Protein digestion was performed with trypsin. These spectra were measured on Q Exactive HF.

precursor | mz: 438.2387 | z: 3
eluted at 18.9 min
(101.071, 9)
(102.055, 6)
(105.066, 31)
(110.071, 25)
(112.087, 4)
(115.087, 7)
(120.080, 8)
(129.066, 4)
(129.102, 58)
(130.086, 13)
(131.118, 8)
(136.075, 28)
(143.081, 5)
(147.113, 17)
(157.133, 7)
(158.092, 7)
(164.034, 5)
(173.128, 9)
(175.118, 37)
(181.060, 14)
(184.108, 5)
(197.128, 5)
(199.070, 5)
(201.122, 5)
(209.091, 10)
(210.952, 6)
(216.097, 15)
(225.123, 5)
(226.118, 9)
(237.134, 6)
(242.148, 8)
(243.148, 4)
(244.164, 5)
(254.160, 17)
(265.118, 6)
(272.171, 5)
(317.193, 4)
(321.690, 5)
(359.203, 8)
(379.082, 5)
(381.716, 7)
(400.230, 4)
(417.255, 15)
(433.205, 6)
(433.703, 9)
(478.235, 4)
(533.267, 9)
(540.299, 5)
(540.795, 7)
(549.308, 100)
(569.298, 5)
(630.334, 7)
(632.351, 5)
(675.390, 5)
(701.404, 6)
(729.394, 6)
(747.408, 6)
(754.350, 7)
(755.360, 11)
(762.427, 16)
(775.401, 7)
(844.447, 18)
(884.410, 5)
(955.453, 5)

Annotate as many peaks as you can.
m/z 101.07: imm(Q)
m/z 112.09: imm(R-NH3)
m/z 158.09: y1-NH3
m/z 175.12: y1
m/z 199.07: b2-NH3
m/z 216.10: b2
m/z 359.20: y3
m/z 381.72: b7-H2O^2+
m/z 533.27: y5
m/z 540.30: y10-H2O^2+
m/z 540.80: y10-NH3^2+
m/z 549.31: y10^2+
m/z 729.39: y7-H2O
m/z 747.41: y7
m/z 762.43: b7-H2O
m/z 844.45: y8

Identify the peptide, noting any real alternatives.
SQPRPTLSSPSR
Match probability: 0.95
Other contenders: none in contention

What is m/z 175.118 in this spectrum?
Peak at m/z 175.118, assigned y1: the last residue (R), charge 1+.